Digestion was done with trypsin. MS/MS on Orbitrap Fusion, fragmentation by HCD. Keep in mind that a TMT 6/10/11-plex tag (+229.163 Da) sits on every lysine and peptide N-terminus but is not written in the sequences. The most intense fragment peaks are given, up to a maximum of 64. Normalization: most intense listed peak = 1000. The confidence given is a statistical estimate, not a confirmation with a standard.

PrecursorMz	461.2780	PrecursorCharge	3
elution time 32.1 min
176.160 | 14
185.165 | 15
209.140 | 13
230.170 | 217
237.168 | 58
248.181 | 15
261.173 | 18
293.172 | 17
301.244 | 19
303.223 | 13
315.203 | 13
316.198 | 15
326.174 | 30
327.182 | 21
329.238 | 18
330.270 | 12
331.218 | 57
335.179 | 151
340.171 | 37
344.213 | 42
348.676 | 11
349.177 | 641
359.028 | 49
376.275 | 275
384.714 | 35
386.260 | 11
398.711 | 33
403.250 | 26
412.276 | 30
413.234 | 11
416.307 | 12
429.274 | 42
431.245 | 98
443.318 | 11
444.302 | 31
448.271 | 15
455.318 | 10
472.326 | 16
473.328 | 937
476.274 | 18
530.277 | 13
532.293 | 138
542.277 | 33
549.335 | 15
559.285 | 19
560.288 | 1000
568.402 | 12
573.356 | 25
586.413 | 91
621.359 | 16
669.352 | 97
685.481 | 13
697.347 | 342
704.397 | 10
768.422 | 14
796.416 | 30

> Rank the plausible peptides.
NSEHVIPK
Estimated probability: 0.99
Runners-up: none

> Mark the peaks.
376.275 y1 | 473.328 y2 | 237.168 y2^2+ | 586.413 y3 | 685.481 y4 | 344.213 b1 | 431.245 b2 | 560.288 b3 | 697.347 b4 | 349.177 b4^2+ | 796.416 b5 | 398.711 b5^2+ | 455.318 y2-H2O | 568.402 y3-H2O | 413.234 b2-H2O | 542.277 b3-H2O | 340.171 b4-H2O^2+ | 403.250 a2 | 532.293 a3 | 669.352 a4 | 768.422 a5 | 230.170 whole tag

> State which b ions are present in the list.
b1, b2, b3, b4 and b5.

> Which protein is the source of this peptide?
Inorganic pyrophosphatase (Nurf-38, O77460), residues 299 to 306; the same sequence is also encoded elsewhere (other genes: 2).

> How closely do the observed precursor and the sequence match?
The calculated m/z is 461.2783, so the error is -0.7 ppm.

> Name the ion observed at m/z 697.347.
m/z 697.347: b4, the first 4 residues (NSEH), charge 1+.